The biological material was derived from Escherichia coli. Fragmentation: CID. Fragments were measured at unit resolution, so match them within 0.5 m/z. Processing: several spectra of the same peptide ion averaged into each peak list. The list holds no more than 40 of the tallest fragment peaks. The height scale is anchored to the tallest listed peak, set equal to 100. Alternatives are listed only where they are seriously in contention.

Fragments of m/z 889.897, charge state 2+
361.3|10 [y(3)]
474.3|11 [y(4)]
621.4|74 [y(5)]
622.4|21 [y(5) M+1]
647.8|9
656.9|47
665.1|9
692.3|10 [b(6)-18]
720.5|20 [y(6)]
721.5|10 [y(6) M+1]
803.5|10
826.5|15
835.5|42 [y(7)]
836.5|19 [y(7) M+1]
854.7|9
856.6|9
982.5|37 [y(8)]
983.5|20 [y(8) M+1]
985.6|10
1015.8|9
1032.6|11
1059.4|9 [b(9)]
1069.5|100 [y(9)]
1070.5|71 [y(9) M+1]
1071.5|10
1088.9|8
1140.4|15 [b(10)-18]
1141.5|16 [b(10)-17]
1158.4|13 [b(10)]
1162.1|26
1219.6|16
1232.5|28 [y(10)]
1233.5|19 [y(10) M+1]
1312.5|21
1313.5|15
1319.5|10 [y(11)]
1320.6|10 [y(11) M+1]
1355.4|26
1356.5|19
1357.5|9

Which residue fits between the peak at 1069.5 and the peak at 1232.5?
The step is 163.0; tyrosine (Y) has residue mass 163.1 and matches it.

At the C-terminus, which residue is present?
Arginine (R)

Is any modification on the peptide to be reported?
Nope.

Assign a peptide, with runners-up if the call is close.
TEDNSYSFDVFIDAR (99%)

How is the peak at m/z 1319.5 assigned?
m/z 1319.5 is identified as y(11), representing the last 11 residues (SYSFDVFIDAR), charge 1+.